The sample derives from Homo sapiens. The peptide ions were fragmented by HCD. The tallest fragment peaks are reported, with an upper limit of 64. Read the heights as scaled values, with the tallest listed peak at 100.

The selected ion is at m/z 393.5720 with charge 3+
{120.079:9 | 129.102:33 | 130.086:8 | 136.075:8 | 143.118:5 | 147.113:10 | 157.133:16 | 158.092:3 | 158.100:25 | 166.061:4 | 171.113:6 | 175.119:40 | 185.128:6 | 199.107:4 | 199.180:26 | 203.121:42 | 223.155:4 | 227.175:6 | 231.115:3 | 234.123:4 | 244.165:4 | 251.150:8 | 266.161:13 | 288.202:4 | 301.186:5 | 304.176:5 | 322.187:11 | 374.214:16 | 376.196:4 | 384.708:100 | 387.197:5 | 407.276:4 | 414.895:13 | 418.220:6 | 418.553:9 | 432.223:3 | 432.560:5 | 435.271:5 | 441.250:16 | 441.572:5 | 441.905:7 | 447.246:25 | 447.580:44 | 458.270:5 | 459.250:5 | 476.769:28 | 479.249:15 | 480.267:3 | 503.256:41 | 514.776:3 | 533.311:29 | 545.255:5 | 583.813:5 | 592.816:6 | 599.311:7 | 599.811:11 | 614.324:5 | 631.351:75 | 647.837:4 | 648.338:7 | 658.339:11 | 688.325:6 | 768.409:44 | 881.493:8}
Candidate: ILAIHKEAQR (99%)
Mass error: +0.9 ppm | Explained intensity: 56%
Fragment assignments: y1 at 175.119; y3 at 374.214; y4 at 503.256; y5 at 631.351; y6 at 768.409; y6++ at 384.708; y7 at 881.493; y7++ at 441.250; y8++ at 476.769; y9++ at 533.311; b2 at 227.175; y1-NH3 at 158.092; y5-NH3 at 614.324; y6-NH3++ at 376.196; a2 at 199.180; int(LA-CO) at 157.133; int(LA) at 185.128; int(IH-CO) at 223.155; int(IH) at 251.150; int(HK) at 266.161; int(AIH) at 322.187; int(LAIH) at 435.271